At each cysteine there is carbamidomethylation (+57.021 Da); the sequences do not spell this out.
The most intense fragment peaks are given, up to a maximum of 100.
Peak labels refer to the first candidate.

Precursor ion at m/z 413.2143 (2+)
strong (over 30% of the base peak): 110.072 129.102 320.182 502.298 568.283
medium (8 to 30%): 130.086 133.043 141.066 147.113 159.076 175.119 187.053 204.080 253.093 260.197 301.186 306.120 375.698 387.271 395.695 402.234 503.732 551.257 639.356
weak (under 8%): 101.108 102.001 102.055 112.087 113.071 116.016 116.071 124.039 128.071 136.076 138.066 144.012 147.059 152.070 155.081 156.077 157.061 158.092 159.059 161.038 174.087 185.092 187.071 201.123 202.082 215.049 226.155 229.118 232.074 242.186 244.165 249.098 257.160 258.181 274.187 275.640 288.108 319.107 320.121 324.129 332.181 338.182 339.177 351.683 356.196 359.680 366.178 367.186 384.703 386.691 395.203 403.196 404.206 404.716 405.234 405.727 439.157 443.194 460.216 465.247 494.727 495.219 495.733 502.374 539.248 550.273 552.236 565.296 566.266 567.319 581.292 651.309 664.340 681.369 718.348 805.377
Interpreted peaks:
- y1, 175.119
- y2, 274.187
- y3, 387.271
- y4, 502.298
- y5, 639.356
- y5(2+), 320.182
- y6(2+), 384.703
- b2, 187.071
- b3, 324.129
- b4, 439.157
- b5, 552.236
- b6, 651.309
- y1-NH3, 158.092
- y2-NH3, 257.160
- y6-H2O(2+), 375.698
- b3-H2O, 306.120
- a2, 159.076
- prec-H2O(2+), 404.206
- DI-CO internal, 201.123
- DI internal, 229.118
- HD internal, 253.093
- HDI internal, 366.178
- HDIV internal, 465.247
- EHDI internal, 495.219
- immonium E, 102.055
- immonium H, 110.072
- immonium R-NH3, 112.087
Putative IDs:
  GEHDIVR (prob. 99%)
PTMs: none
Error: -0.0 ppm
Share of listed intensity explained: 47%
Bond coverage: 6 of 6
Observed mass: 824.414 Da

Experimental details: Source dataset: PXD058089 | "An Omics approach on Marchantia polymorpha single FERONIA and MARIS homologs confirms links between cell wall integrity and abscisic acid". The sample comes from Marchantia polymorpha. Sample conditions: run type: fraction series; material: thallus with rhizoids; pooled conditions: Tak-1, Tak-2, Mpfer-1, Mpmri-1; extract: strong cation exchange fractionation; fraction: SCX fraction 8. For digestion, trypsin was used. How were the spectra acquired? On Q Exactive Plus, using HCD.